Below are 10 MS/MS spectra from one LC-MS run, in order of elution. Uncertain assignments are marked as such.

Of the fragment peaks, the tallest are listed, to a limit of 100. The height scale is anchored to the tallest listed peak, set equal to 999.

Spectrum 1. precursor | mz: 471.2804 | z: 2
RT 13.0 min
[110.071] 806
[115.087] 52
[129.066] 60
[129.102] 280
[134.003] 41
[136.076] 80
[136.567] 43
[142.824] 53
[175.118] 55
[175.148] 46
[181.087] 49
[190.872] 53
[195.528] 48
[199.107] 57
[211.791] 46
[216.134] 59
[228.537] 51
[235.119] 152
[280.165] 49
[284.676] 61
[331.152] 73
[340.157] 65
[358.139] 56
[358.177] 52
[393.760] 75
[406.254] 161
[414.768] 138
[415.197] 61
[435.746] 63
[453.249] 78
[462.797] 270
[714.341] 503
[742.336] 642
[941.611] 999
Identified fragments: -
Ranking: no peptide assigned

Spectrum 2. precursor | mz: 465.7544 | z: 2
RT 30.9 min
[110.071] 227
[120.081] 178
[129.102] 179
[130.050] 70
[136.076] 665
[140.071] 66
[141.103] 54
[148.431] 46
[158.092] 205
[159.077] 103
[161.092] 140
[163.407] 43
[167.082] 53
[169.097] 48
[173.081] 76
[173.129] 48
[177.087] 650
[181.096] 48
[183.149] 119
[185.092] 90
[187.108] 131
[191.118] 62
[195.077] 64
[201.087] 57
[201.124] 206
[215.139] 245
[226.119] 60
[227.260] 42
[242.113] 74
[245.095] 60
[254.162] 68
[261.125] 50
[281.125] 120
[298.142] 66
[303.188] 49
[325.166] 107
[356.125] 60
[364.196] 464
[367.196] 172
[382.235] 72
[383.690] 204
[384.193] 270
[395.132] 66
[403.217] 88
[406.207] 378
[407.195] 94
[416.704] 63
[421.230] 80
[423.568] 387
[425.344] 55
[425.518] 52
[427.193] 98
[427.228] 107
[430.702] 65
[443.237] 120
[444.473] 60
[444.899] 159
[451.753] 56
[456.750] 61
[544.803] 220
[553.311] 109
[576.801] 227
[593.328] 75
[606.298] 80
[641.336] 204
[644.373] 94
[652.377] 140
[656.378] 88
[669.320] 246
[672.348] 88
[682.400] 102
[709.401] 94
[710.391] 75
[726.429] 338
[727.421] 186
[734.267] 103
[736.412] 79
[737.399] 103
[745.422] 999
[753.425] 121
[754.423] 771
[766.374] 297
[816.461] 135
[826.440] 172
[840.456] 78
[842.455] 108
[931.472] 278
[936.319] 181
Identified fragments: 177.087: y2 +SA; 644.373: y6; 745.422: y7 +T; 816.461: y8 +A; 443.237: b4; 641.336: b6 +PT; 754.423: b7 +L; 421.230: b8 2+ +S; 159.077: y2-H2O; 736.412: b7-H2O; 737.399: b7-NH3; 158.092: a2; 726.429: a7; 456.750: parent-H2O 2+
Ranking: {"NATRPTLSA": "99%"}

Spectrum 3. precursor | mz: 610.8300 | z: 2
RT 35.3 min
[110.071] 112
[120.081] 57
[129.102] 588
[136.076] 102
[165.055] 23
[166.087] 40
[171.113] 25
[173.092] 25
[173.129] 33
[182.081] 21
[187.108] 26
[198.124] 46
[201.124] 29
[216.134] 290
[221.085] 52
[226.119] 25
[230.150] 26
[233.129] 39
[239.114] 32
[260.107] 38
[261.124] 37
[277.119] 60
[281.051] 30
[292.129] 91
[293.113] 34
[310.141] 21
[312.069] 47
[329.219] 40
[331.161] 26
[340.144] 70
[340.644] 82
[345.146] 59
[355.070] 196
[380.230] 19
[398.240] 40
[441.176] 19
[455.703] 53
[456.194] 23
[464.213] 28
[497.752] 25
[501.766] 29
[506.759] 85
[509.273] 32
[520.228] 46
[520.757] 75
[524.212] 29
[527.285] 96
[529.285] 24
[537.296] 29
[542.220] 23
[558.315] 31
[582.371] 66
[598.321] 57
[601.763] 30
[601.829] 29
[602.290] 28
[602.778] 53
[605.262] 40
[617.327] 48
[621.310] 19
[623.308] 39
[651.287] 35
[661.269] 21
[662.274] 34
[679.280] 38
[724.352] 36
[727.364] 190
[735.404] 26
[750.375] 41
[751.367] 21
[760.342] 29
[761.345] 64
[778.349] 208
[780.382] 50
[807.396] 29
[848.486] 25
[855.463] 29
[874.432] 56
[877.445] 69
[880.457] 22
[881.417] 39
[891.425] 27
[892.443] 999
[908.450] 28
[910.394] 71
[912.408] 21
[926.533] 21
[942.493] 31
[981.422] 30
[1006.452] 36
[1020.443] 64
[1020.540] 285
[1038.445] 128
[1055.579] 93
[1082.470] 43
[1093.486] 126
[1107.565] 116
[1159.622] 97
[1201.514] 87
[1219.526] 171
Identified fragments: 166.087: y1 +F; 623.308: y5; 724.352: y6 +T; 892.443: y8 +PA; 1020.540: y9 +K; 1107.565: y10 +S; 201.124: b2 +IS; 329.219: b3 +K; 926.533: b9; 1055.579: b10 +E; 277.119: y2-H2O; 874.432: y8-H2O; 501.766: y9-H2O 2+; 173.129: a2; 601.829: parent-H2O 2+; 398.240: int. KPAT; 527.285: int. PATKE; 598.321: int. PATKEA; 120.081: imm(F)
Ranking: {"ISKPATKEAEF": "95%"}
Apparently also in the isolation window: KSDTGKPYYY/2 at m/z 611.29, with 182.081: y1; 216.134: b2; 331.161: b3; 345.146: y2; 605.262: y4; 617.327: b6; 877.445: b8; 891.425: y7; 1006.452: y8; 1093.486: y9

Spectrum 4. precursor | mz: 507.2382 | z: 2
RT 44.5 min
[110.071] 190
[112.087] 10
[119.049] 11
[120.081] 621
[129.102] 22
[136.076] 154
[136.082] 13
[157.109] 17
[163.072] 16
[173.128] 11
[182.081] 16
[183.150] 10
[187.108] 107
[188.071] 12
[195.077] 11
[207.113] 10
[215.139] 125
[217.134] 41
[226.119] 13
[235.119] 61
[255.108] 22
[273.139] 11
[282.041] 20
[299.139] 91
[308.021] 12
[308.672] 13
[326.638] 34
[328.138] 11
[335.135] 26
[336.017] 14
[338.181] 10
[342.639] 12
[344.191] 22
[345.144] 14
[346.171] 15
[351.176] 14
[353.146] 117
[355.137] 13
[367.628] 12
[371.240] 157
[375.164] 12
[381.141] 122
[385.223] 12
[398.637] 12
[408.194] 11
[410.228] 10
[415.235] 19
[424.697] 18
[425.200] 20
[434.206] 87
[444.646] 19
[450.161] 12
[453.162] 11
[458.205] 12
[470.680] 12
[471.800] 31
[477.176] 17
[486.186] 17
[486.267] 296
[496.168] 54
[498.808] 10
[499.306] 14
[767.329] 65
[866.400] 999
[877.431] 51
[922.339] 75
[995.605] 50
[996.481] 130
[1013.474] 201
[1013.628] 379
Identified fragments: -
Ranking: unidentified

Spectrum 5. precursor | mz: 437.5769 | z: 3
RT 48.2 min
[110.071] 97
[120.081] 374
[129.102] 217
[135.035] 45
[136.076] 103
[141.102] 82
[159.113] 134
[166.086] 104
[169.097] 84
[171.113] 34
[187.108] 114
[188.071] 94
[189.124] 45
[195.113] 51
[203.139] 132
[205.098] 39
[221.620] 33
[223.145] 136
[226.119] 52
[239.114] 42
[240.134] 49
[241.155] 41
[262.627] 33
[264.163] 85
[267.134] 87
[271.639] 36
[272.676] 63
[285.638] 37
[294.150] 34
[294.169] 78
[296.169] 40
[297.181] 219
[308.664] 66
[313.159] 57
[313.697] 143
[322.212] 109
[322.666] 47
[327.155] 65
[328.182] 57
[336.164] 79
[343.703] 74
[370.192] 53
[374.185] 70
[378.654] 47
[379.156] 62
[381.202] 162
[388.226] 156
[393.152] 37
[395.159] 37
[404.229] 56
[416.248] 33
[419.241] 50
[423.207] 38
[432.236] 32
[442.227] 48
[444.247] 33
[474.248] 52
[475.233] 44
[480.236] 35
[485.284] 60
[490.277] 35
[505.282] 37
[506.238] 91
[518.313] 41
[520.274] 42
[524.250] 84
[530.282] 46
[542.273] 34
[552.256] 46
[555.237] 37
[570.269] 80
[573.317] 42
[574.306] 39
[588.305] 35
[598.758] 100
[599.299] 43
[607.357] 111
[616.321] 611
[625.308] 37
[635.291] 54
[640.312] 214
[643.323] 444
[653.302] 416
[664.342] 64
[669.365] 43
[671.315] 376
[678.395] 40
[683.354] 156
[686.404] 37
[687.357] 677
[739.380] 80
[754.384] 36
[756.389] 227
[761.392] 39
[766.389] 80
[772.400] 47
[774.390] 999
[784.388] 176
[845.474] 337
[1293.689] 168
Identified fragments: 166.086: y1 +F; 267.134: y2 +T; 640.312: y5 +NKM; 739.380: y6 +V; 370.192: y6 2+; 573.317: b10 2+; 442.227: b4-NH3; 221.620: b4-NH3 2+; 120.081: imm(F)
Ranking: {"KSKDIVNKMTF": "45%"}

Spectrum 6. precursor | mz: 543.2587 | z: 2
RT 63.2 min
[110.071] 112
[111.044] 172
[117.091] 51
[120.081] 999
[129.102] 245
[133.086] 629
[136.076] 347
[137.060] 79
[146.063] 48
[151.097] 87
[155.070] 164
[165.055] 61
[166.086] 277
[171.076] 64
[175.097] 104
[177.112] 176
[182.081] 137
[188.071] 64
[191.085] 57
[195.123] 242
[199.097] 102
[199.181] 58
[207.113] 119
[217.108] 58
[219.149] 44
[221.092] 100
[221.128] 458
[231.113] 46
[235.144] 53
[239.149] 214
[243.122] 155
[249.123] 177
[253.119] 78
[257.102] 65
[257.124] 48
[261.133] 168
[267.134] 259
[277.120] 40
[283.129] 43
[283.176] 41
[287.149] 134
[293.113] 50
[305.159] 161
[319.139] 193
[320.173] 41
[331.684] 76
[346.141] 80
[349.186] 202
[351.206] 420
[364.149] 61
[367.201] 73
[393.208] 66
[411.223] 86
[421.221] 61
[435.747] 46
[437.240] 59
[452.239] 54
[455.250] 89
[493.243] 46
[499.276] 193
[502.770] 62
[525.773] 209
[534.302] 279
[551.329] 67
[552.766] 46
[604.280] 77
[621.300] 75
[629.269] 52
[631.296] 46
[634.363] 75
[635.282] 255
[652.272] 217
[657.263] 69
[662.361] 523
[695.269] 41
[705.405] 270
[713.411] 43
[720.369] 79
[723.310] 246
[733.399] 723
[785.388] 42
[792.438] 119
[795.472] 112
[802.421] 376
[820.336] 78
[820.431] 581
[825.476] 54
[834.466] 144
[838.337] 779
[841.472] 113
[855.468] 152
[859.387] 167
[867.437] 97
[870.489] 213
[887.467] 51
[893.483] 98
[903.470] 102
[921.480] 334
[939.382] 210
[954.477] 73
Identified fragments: -
Ranking: unidentified
A peptide near this m/z would explain some peaks: RYTLQASTF/2 at m/z 543.78, with 166.086: y1; 267.134: y2; 320.173: b2; 421.221: b3; 534.302: b4; 662.361: b5; 733.399: b6; 820.431: b7; 921.480: b8

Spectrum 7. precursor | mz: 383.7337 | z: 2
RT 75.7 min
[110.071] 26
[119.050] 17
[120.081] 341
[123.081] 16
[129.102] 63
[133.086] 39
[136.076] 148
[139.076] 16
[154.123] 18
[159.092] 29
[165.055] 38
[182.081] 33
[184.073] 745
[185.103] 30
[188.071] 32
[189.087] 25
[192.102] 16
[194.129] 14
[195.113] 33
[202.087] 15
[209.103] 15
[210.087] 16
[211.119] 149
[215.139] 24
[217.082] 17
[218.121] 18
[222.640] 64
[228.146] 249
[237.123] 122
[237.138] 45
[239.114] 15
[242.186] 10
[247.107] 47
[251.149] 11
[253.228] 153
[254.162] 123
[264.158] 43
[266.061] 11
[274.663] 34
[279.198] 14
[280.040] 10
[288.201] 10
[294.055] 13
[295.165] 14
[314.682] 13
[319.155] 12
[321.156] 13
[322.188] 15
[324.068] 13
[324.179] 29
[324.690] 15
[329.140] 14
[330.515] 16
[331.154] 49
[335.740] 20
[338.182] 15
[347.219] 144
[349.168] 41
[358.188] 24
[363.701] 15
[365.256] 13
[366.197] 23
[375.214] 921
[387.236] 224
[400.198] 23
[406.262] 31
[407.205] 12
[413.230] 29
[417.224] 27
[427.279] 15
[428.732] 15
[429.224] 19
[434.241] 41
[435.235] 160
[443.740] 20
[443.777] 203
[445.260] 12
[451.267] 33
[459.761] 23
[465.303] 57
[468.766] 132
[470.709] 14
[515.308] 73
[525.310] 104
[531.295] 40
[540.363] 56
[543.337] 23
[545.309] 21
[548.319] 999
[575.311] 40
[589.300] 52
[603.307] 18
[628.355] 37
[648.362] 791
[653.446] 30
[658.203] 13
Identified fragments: -
Ranking: not identified

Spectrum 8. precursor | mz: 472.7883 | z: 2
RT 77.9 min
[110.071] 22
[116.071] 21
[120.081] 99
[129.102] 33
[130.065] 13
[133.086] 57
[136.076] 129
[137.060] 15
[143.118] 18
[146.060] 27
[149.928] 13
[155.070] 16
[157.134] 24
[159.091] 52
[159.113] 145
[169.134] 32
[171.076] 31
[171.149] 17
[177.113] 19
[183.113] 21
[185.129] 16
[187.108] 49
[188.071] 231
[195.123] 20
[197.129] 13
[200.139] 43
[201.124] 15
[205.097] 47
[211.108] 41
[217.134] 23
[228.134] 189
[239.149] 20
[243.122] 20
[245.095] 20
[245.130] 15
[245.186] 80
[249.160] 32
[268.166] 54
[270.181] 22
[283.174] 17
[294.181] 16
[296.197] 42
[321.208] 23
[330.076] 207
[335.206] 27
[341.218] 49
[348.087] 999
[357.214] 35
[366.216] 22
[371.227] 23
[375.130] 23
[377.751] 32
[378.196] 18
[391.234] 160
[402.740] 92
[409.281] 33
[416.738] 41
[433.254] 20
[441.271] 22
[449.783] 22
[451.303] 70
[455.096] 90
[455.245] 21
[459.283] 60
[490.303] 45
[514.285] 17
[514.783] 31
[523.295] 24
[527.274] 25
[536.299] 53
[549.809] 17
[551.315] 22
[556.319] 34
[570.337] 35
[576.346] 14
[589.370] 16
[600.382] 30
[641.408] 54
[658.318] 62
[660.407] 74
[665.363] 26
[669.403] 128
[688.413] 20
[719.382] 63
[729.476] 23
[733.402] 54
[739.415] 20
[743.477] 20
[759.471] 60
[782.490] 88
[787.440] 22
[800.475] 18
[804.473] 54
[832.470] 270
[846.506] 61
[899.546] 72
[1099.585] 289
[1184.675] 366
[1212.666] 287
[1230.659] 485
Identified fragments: -
Ranking: no confident match
A peptide near this m/z would explain some peaks: VSVAVVPKF/2 at m/z 473.29, with 187.108: b2; 294.181: y2; 357.214: b4; 391.234: y3; 490.303: y4; 589.370: y5; 660.407: y6; 759.471: y7; 846.506: y8

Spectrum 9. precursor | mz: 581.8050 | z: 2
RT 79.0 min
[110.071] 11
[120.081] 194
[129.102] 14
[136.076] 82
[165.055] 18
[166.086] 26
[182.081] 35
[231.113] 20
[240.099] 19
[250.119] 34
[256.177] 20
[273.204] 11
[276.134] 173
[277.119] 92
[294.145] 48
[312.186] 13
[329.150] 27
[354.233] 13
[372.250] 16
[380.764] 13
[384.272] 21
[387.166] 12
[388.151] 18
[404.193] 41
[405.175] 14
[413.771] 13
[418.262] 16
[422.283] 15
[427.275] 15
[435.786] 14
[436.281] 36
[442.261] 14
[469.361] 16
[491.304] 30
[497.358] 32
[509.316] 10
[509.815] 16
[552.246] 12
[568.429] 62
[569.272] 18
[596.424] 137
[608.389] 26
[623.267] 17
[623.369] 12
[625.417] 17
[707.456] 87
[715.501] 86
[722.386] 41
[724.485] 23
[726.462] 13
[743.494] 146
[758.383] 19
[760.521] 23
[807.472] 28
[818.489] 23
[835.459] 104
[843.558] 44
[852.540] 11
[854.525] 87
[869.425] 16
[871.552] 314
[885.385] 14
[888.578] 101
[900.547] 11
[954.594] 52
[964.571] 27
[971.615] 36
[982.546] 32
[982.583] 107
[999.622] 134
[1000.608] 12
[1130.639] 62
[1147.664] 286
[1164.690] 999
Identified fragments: -
Ranking: no peptide assigned

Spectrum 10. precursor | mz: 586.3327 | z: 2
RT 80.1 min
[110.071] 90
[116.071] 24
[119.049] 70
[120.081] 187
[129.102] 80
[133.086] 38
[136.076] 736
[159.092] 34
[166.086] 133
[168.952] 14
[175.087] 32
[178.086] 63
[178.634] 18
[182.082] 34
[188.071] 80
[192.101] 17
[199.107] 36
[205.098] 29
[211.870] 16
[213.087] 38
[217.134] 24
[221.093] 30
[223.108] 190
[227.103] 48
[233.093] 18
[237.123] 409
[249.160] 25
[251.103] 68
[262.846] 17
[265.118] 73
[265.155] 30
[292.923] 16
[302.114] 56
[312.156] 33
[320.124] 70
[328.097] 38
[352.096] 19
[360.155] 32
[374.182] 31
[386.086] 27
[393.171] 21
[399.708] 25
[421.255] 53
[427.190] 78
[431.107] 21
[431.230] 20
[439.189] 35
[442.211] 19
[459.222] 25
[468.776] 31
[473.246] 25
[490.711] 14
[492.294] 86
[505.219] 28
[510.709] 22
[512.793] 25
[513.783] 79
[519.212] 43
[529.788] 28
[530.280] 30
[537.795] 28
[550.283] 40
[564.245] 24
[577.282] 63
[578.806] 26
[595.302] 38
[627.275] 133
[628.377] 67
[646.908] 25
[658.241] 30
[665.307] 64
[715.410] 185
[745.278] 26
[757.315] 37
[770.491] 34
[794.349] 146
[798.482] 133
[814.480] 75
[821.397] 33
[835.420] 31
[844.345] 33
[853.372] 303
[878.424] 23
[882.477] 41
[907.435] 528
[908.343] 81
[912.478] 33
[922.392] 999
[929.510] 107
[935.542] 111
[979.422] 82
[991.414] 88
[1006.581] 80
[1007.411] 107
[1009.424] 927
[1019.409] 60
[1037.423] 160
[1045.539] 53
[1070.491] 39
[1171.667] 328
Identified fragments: -
Ranking: no peptide assigned

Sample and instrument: The sample originates from Homo sapiens. Sample conditions: material: primary tumor tissue (colon); clinical group: colorectal adenocarcinoma; extract: HLA class I peptides (W6/32 immunoprecipitation). There was no protease digestion in this experiment. MS/MS acquired on Orbitrap Ascend.